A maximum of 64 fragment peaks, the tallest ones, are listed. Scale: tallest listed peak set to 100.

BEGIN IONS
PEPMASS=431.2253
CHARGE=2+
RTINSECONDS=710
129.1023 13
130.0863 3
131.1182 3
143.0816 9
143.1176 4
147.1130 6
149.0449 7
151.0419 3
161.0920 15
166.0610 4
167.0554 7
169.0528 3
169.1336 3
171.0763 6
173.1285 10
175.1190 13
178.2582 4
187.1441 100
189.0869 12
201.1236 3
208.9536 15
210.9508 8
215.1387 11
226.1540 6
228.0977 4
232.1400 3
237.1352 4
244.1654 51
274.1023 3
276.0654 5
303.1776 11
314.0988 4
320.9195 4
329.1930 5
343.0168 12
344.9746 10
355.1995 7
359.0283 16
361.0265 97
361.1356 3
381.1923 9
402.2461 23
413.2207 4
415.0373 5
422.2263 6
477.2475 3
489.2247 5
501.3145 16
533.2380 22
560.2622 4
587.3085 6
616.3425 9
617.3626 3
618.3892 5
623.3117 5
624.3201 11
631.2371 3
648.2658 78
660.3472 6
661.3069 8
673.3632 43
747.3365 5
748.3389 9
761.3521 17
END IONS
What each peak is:
175.1190: y1
232.1400: y2
303.1776: y3
402.2461: y4
501.3145: y5
616.3425: y6
673.3632: y7
189.0869: b2
361.1356: b4
171.0763: b2-H2O
228.0977: b3-H2O
161.0920: a2
274.1023: int. TGD
Putative peptide: STGDVVAGR
Assignment confidence: almost certain, 99%
Modified residues: none
Theoretical neutral mass: 860.4352 Da
Precursor mass error: +1.0 ppm
Protein's organism: Mus musculus
Observed mass: 860.436 Da
Order not fixed by the main ion series: S1-T2

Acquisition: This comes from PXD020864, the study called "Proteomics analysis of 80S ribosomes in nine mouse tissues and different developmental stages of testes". Taxonomy: Mus musculus. Recorded for this sample: material: testis; time: adult; extract: 80S ribosome (monosome) proteins. Digestion was done with trypsin. Spectra from Orbitrap Fusion Lumos, fragmentation method HCD.